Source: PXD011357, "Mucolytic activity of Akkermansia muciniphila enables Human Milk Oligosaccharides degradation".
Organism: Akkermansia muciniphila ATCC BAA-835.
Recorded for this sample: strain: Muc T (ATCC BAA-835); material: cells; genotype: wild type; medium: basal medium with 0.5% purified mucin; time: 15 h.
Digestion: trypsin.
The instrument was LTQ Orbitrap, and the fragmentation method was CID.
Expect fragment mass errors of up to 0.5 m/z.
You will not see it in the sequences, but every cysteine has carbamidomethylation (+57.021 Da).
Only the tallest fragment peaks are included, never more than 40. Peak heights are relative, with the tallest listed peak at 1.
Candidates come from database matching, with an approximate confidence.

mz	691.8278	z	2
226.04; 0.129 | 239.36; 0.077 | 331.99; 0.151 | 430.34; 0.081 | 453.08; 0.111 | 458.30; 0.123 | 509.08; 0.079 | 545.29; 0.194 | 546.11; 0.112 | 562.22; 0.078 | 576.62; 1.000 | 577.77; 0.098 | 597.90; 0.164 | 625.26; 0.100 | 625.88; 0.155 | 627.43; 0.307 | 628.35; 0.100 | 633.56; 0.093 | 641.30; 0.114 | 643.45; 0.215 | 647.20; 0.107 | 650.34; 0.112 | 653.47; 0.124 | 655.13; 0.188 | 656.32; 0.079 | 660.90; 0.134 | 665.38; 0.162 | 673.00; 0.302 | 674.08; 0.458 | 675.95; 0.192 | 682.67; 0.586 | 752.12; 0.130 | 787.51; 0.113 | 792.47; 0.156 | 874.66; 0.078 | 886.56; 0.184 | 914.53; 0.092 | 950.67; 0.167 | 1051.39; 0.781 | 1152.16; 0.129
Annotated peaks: 331.99 = b3; 576.62 = y10^2; 647.20 = b6; 682.67 = p-H2O^2; 1051.39 = y9; 1152.16 = y10
Likeliest peptide: MVTPAFSDCINK (prob. 90%)
PTMs: only the fixed ones; Formula: C59H95N15O19S2; Monoisotopic mass: 1381.6370 Da; Source protein: Formate--tetrahydrofolate ligase (fhs, B2UN63); Taxon: Akkermansia muciniphila; Observed mass: 1381.641 Da